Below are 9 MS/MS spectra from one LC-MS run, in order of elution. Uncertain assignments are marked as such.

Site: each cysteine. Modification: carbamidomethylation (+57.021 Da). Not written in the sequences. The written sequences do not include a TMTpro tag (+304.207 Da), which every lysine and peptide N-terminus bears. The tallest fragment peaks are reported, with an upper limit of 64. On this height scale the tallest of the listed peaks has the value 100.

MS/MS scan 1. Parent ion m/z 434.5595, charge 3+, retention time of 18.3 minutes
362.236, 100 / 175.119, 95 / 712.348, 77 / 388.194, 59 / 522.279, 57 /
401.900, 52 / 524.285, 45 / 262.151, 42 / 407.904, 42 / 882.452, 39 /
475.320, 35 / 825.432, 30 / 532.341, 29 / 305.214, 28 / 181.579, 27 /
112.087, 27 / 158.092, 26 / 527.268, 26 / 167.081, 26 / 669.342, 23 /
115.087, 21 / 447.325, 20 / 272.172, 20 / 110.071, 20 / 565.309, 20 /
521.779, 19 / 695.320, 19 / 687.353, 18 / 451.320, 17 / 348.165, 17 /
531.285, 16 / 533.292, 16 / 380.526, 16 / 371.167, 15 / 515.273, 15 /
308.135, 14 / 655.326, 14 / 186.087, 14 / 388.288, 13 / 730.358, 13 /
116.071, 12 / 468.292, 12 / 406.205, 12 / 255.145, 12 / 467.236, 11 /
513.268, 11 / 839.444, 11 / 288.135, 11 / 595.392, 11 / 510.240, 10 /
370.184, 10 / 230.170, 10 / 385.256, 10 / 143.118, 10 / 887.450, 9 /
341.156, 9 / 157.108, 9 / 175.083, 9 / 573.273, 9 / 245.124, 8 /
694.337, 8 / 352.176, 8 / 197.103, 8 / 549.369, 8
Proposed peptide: GLGQRGS[Phospho]SR [secure]
Modified residues: phosphorylation on S7
Calculated monoisotopic mass: 1300.6574 Da
Mass error: -0.5 ppm
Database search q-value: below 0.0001
Taxon: Homo sapiens
Residues the ladder does not order: Q4-S7
Interpreted peaks:
ion	m/z
b1	362.24
y1	175.12
y4-H3PO4	388.19
parent-H3PO4+++	401.90
y2	262.15
b2	475.32
b3	532.34
whole tag	305.21
imm. R-NH3	112.09
y1-NH3	158.09
a2	447.33
y1-H2O	157.11
y2-NH3	245.12

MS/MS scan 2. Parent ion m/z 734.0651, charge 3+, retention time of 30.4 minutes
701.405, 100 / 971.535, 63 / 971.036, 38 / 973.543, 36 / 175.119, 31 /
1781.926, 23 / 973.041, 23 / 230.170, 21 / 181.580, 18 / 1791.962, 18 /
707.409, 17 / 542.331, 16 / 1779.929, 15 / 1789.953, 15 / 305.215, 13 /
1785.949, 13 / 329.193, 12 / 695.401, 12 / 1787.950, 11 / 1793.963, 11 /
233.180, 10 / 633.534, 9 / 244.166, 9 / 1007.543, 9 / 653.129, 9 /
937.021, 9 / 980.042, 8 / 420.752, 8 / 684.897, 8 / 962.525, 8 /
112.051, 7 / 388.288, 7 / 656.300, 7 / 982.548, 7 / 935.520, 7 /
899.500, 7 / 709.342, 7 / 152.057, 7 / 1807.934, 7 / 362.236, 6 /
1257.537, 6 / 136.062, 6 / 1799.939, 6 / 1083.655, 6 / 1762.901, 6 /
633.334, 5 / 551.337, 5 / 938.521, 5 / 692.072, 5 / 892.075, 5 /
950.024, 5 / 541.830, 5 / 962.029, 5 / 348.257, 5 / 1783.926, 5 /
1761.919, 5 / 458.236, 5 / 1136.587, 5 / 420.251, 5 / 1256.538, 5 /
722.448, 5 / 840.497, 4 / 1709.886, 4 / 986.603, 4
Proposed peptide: GATKES[Phospho]SEKDR [probable] or GAT[Phospho]KESSEKDR [outside chance]
Modified residues: phosphorylation on S6
Calculated monoisotopic mass: 2199.1718 Da
Mass error: +0.8 ppm
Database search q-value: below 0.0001
Taxon: Homo sapiens
Residues the ladder does not order: A2-S6, S7-E8, K9-D10
Interpreted peaks (first sequence):
ion	m/z
parent-H3PO4+++	701.41
y1	175.12
whole tag	305.22
y6-H3PO4	1007.54
b1	362.24
y5	938.52
y7-H3PO4	1136.59
y3	722.45

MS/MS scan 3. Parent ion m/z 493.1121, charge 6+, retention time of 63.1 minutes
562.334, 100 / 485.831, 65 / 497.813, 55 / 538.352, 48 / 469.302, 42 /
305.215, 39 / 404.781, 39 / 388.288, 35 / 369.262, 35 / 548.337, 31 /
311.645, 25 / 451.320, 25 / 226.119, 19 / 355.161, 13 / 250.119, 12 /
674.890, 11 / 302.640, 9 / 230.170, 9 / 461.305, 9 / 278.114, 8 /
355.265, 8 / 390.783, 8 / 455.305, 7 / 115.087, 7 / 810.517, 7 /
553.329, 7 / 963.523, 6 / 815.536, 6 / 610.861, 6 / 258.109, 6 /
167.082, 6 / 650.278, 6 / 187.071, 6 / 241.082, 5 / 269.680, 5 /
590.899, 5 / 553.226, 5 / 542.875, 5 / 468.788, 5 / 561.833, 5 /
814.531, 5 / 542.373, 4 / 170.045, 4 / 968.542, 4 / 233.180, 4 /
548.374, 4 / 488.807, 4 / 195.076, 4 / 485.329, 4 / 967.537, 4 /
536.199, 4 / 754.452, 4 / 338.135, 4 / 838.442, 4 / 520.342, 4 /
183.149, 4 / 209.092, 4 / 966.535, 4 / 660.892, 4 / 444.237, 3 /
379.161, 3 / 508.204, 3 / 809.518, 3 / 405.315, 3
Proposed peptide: KAEGEPQEES[Phospho]PLKSK [secure]
Modified residues: phosphorylation on S10
Calculated monoisotopic mass: 2952.6315 Da
Mass error: -0.9 ppm
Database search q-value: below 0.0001
Taxon: Homo sapiens
Residues the ladder does not order: E8-S10
Interpreted peaks:
ion	m/z
b5++	562.33
y3++	485.83
b4++	497.81
y2	538.35
b3++	469.30
whole tag	305.22
b2++	404.78
b1++	369.26
y1	451.32
PQ internal	226.12
EPQ internal	355.16
b7++	674.89
b5-H2O++	553.33
b6++	610.86
QE internal	258.11
EG internal	187.07
y2++	269.68
y5++	590.90
y4++ iso1	542.88
y4++	542.37
b4-H2O++	488.81
y8-H3PO4++	754.45
b10-H3PO4++	838.44
y2-H2O	520.34

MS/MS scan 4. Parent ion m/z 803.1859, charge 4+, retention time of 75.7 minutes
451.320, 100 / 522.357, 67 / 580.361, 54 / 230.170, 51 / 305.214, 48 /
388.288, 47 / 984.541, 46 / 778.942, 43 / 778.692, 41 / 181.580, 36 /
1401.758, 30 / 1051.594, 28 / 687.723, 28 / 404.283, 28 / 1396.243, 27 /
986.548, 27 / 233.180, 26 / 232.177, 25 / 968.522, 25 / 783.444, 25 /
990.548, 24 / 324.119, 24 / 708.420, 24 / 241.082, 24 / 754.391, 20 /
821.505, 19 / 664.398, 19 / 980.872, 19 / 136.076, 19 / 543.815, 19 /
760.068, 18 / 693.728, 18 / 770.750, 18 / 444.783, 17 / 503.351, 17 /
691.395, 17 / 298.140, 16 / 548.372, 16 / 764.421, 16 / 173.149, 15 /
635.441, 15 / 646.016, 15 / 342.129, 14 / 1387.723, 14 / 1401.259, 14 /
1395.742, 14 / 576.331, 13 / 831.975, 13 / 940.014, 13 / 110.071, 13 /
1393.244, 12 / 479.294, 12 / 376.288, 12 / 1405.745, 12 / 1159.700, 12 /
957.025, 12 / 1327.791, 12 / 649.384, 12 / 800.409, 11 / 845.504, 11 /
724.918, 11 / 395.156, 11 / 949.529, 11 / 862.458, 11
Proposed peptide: VVTQRS[Phospho]EIGEKQDTELQEK [probable] or VVT[Phospho]QRSEIGEKQDTELQEK [outside chance]
Modified residues: phosphorylation on S6
Calculated monoisotopic mass: 3208.7162 Da
Mass error: -0.5 ppm
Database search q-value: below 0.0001
Taxon: Homo sapiens
Residues the ladder does not order: T3-R5, S6-I8, G9-E10, K11-D13, T14-E15
Interpreted peaks (first sequence):
ion	m/z
y1	451.32
y2	580.36
whole tag	305.21
parent-H3PO4++++ iso1	778.94
parent-H3PO4++++	778.69
y6	1051.59
b1	404.28
y3	708.42
y4	821.51
b7-H3PO4++	543.82
b5++	444.78
b2	503.35
y3-NH3	691.40
y9+++	576.33
b6-H3PO4++	479.29
a1	376.29
y11++	957.03
b11-H2O++	949.53

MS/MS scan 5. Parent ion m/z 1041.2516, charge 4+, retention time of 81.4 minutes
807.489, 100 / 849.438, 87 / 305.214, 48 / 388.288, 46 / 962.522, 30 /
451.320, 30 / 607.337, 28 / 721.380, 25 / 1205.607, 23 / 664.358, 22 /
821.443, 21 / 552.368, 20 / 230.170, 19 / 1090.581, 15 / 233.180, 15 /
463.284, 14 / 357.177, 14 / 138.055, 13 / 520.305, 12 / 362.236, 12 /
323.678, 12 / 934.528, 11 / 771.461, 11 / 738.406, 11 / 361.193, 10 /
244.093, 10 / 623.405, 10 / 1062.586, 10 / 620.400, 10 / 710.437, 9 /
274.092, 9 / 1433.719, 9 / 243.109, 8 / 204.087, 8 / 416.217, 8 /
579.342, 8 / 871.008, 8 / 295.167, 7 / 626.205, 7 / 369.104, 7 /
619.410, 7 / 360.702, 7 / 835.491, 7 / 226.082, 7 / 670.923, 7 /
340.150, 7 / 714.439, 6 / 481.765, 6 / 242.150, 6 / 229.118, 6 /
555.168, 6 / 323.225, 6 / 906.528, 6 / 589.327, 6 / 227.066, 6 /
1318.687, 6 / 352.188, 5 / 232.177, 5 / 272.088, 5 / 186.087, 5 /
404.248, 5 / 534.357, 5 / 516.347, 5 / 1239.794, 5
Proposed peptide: GTGSGGQLQDLDCS[Phospho]SSDDEGAAQNSTKPSATK [outside chance] or GTGSGGQLQDLDCSS[Phospho]SDDEGAAQNSTKPSATK [outside chance] or GTGSGGQLQDLDCSSS[Phospho]DDEGAAQNSTKPSATK [outside chance]
Taxon: Homo sapiens
Interpreted peaks (first sequence):
ion	m/z
y5	807.49
b7	849.44
whole tag	305.21
b8	962.52
y1	451.32
b4	607.34
b6	721.38
b10	1205.61
b5	664.36
a7	821.44
y2	552.37
b9	1090.58
b2	463.28
LQD internal	357.18
b3	520.31
b1	362.24
a8	934.53
y9++	771.46
QD internal	244.09
y3	623.41
a9	1062.59
y6++	620.40
y4	710.44
b12	1433.72
QN internal	243.11
a4	579.34
y11++	871.01
y10++	835.49
y7++	670.92
y8++	714.44
QL internal	242.15
DL internal	229.12
y12++	906.53
b4-H2O	589.33
b11	1318.69
GQ internal	186.09
y5++	404.25
y2-H2O	534.36
y6	1239.79

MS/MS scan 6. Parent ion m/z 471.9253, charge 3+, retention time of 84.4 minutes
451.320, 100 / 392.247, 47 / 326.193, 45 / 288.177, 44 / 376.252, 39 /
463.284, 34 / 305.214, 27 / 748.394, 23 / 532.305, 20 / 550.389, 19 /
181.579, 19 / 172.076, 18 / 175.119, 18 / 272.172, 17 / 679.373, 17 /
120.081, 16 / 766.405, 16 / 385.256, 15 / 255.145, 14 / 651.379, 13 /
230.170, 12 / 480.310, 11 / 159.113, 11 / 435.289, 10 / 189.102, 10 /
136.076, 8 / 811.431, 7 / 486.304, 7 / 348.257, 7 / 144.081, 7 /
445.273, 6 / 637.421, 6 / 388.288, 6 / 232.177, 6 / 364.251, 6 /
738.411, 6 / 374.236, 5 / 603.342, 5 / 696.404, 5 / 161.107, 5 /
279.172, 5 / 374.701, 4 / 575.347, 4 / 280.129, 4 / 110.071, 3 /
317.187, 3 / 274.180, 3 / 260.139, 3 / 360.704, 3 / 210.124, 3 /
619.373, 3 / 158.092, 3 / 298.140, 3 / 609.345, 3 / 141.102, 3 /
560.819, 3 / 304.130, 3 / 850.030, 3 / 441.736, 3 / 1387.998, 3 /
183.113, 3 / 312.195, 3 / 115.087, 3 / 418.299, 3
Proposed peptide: SAS[Phospho]FSVK [secure]
Modified residues: phosphorylation on S3
Calculated monoisotopic mass: 1412.7562 Da
Mass error: -1.5 ppm
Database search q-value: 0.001
Taxon: Homo sapiens
Residues the ladder does not order: S3-F4
Interpreted peaks:
ion	m/z
y1	451.32
b1	392.25
b2	463.28
whole tag	305.21
b3-H3PO4	532.31
y2	550.39
b4-H3PO4	679.37
imm. F	120.08
b5-H3PO4	766.41
a2	435.29
b2-H2O	445.27
y3	637.42
a1	364.25

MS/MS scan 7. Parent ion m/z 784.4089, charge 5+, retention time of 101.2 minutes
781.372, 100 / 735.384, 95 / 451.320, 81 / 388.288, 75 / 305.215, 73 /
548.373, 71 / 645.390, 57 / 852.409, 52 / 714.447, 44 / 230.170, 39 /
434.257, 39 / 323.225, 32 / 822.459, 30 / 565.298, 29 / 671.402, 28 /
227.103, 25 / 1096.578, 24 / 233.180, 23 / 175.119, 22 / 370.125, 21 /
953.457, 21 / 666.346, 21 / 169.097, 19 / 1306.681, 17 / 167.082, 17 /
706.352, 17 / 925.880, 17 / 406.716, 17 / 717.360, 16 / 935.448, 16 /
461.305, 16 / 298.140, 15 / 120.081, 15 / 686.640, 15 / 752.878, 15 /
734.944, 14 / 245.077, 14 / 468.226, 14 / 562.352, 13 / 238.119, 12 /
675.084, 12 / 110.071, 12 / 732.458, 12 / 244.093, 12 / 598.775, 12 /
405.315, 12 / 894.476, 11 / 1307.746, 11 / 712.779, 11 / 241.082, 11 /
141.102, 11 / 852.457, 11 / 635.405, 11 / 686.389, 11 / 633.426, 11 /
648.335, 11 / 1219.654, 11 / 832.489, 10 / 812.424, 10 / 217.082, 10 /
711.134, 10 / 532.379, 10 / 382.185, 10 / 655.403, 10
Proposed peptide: EMTDATNEEETEIKEDTKVPS[Phospho]PK [probable]
Modified residues: phosphorylation on S21
Calculated monoisotopic mass: 3917.0011 Da
Mass error: +1.8 ppm
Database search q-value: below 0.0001
Taxon: Homo sapiens
Residues the ladder does not order: N7-V19, P20-S21
Interpreted peaks:
ion	m/z
b4	781.37
y1	451.32
whole tag	305.22
y2	548.37
b5	852.41
y4-H3PO4	714.45
b1	434.26
b2	565.30
b6	953.46
b3	666.35
parent+++	1306.68
y4++	406.72
b6-H2O	935.45
TKV internal	633.43
b3-H2O	648.34
y4	812.42

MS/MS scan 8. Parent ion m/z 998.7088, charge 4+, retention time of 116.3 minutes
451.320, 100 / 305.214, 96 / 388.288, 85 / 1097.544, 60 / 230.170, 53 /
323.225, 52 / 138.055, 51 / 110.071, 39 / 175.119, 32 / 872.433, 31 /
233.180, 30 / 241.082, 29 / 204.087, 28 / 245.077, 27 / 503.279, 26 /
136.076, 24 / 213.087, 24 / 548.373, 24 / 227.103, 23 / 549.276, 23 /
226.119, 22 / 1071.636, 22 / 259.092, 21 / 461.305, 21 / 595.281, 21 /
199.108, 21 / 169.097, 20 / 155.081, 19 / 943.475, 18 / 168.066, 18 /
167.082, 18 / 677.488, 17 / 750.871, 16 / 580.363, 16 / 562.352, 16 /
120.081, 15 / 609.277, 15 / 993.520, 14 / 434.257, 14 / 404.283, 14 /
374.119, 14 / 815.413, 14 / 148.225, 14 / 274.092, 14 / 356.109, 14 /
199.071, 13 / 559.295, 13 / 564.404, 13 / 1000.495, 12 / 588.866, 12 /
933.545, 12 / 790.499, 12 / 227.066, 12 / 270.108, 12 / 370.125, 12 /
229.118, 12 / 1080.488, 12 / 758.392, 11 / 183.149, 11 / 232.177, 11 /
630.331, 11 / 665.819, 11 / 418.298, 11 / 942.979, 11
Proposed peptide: ES[Phospho]PRPLQLPGAEGPAIS[Phospho]DGEEGGGEPGAGGGAAGAAGAGR [probable]
Modified residues: phosphorylation on S2 and phosphorylation on S17
Calculated monoisotopic mass: 3990.8071 Da
Mass error: -0.2 ppm
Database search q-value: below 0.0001
Taxon: Homo sapiens
Residues the ladder does not order: S2-A15, I16-E25, G31-A32, G34-G39
Interpreted peaks:
ion	m/z
whole tag	305.21
y15	1097.54
y1	175.12
y12	872.43
b2-H3PO4	503.28
y15++	549.28
y13	943.48
b1	434.26
y11	815.41
y7	559.30
y14	1000.50
y10	758.39
y8	630.33
b15++	942.98

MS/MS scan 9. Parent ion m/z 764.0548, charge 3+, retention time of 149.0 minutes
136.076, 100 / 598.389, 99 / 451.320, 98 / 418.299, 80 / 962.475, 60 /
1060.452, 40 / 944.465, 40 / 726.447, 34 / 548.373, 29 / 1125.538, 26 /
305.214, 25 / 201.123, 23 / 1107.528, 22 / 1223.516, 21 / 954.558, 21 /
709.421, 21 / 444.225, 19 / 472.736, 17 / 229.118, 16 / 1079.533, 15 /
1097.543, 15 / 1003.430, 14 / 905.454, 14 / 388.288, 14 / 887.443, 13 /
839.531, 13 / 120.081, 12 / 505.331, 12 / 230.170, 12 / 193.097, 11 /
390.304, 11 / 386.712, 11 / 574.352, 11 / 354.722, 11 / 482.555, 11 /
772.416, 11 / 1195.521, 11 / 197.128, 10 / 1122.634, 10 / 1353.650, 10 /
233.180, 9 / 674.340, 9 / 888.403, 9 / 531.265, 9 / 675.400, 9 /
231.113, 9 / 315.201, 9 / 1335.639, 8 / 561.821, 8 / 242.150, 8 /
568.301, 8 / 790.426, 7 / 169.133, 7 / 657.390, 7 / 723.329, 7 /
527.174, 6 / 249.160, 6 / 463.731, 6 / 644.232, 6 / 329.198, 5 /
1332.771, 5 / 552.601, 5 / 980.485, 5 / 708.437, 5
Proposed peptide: LSS[Phospho]TDDGYIDLQFK [favoured] or LSST[Phospho]DDGYIDLQFK [outside chance]
Taxon: Homo sapiens
Interpreted peaks (first sequence):
ion	m/z
imm. Y	136.08
y2	598.39
y1	451.32
b1	418.30
b7-H3PO4	962.48
b7	1060.45
y3	726.45
b8-H3PO4	1125.54
whole tag	305.21
ID-CO internal	201.12
b8	1223.52
y5	954.56
y3-NH3	709.42
ID internal	229.12
b6	1003.43
b6-H3PO4	905.45
y4	839.53
imm. F	120.08
b2	505.33
a1	390.30
b3-H3PO4	574.35
a8	1195.52
b10-H3PO4	1353.65
b5	888.40
b4-H3PO4	675.40
LQ internal	242.15
b5-H3PO4	790.43
y3-H2O	708.44

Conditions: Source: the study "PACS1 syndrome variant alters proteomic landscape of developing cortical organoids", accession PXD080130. Derived from Homo sapiens. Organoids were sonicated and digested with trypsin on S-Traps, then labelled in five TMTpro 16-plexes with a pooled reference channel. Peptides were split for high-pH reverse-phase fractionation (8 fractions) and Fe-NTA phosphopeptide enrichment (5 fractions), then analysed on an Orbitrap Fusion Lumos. Conditions of this sample: material: cortical organoids. The protease here was trypsin. MS instrument: Orbitrap Fusion Lumos | fragmentation: HCD.